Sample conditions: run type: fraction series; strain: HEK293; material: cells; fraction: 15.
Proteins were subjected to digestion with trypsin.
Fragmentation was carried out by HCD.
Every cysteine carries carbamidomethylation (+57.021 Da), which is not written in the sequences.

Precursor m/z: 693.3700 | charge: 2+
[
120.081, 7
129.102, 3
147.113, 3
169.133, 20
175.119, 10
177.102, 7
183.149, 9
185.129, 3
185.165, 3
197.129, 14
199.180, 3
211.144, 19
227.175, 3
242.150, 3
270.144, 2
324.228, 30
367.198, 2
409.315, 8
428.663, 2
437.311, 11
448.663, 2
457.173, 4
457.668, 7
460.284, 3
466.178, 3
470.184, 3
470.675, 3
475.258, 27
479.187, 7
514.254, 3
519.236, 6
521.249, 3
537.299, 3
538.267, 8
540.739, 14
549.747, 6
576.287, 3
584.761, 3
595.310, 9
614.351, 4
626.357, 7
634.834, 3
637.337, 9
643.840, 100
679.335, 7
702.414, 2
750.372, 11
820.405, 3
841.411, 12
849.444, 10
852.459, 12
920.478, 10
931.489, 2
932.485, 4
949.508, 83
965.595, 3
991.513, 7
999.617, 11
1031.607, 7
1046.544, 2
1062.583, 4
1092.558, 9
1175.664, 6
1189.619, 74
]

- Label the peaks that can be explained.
  imm F 120.081
a2 169.133
y1 175.119
b2 197.129
internal AAV 242.150
internal PTA 270.144
internal PPTA 367.198
b6 537.299
y10-NH3++ 538.267
y11++ 595.310
y12-H2O++ 634.834
y12++ 643.840
y5 679.335
y6 750.372
y7 849.444
y8 920.478
y9 991.513
y10 1092.558
y11 1189.619

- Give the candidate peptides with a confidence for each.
  VPPTAAVAQ[Deamidated]VFER (prob. 90%)
Another precursor seems to contribute: LPLLPPESPGPLR, charge 2, m/z 693.41; its peaks: b2 211.144, b3 324.228, b4 437.311, y6 626.357, y9 949.508, y10 1062.583, y11 1175.664